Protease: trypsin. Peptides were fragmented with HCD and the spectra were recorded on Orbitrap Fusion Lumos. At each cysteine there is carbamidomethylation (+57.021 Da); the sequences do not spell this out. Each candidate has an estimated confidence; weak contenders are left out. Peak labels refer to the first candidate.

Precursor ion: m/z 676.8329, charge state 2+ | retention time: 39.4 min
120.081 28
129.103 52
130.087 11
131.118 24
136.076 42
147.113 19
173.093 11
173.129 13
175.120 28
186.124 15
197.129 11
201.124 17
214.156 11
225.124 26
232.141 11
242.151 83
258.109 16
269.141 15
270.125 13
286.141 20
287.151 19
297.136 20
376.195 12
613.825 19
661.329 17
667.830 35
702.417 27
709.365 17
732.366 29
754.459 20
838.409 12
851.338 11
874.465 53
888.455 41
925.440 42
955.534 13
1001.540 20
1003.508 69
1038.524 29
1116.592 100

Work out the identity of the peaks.
175.12 -> y1 +R | 232.14 -> y2 +G | 709.37 -> y6 | 838.41 -> y7 +E | 925.44 -> y8 +S | 1038.52 -> y9 +L | 297.14 -> b2-H2O | 287.15 -> a2 | 667.83 -> p-H2O++ | 136.08 -> imm(Y)

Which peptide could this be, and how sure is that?
QWLSENYTVGR
Confidence: high, 99%

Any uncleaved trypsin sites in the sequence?
No.

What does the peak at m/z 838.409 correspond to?
The peak at m/z 838.409 is assigned to y7, which represents the last 7 residues (ENYTVGR), charge 1+.

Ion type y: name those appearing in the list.
y1, y2, y6, y7, y8 and y9.

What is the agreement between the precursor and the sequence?
Taking 676.8333 as the calculated m/z, the error equals -0.6 ppm.